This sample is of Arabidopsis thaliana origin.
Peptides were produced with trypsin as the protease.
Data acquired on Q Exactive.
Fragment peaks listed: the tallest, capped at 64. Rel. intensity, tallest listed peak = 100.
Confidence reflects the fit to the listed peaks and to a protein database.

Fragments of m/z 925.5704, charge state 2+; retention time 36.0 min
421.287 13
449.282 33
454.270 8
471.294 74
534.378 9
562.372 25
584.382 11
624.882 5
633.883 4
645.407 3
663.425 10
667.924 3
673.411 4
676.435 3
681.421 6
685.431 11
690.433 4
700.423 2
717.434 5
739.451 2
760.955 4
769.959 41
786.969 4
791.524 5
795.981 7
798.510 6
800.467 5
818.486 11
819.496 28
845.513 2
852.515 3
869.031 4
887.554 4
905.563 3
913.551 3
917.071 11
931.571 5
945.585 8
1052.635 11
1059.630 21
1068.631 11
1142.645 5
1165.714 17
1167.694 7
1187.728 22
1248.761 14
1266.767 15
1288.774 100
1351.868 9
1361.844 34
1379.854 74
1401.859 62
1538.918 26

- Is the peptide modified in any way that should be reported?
  Negative.

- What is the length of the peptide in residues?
  It has 16 residues.

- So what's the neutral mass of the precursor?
  1849.126 Da [(m/z − 1.00728) × 2].

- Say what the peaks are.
  y4-NH3+	454.270
y4+	471.294
a5+	534.378
b5+	562.372
y5+	584.382
b11-H2O++	624.882
b11++	633.883
b6-H2O+	645.407
b6+	663.425
b12-H2O++	681.421
y6+	685.431
b12++	690.433
y13-H2O++	760.955
y13++	769.959
b14-H2O++	786.969
b7+	791.524
b14++	795.981
y7+	798.510
y14++	819.496
b15++	852.515
y15++	869.031
b8-H2O+	887.554
b8+	905.563
precursor-NH3++	917.071
y8+	945.585
b9+	1052.635
y9+	1059.630
b10+	1165.714
y10+	1187.728
b11-H2O+	1248.761
b11+	1266.767
y11+	1288.774
b12-H2O+	1361.844
b12+	1379.854
y12+	1401.859
y13+	1538.918

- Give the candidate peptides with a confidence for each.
  LVVHITKNFLTLPNIK (99%)

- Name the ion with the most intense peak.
  m/z 1288.774, ion y11+, the last 11 residues (TKNFLTLPNIK), charge 1+.

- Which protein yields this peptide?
  Ribulose bisphosphate carboxylase/oxygenase activase, chloroplastic (RCA, P10896), residues 141 to 156 (other genes whose proteins hold it: 1).